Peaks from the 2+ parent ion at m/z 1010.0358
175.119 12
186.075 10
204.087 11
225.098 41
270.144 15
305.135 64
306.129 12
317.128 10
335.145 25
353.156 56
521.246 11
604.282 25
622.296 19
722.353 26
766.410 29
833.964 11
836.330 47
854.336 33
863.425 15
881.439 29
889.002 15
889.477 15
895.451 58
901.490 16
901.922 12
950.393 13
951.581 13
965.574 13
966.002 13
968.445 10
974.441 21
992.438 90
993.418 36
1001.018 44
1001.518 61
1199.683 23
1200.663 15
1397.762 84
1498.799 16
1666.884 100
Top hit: HSQPATPTPLQSRTSIVQA
Posterior probability: 0.90
Theoretical neutral mass: 2018.0545 Da
Precursor error: +1.3 ppm
Intensity explained: 48%
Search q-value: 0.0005
Protein's organism: Homo sapiens
Measured neutral mass: 2018.057 Da
Residues the ladder does not order: H1-S2, P4-A5, P7-T8, P9-V17, Q18-A19
Ion assignments: 1199.683 (y11), 1397.762 (y13), 1498.799 (y14), 1666.884 (y16), 833.964 (y16 2+), 225.098 (b2), 353.156 (b3), 521.246 (b5), 622.296 (b6), 901.490 (b17 2+), 889.477 (y17-NH3 2+), 335.145 (b3-H2O), 604.282 (b6-H2O), 1001.018 (parent-H2O 2+), 1001.518 (parent-NH3 2+), 270.144 (internal PAT)

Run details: Organism(s): Homo sapiens. Serum mixed with guanidine hydrochloride; peptides separated from proteins by 10 kDa ultrafiltration; desalted on C18 SPE; nano-LC-MS/MS on Q Exactive HF, label-free. Experimental condition: material: blood serum; clinical group: healthy; extract: endogenous peptides (below 10 kDa ultrafiltrate, C18 desalted). Keep in mind that nobody digested this sample with a protease before measuring it. The instrument was Q Exactive HF.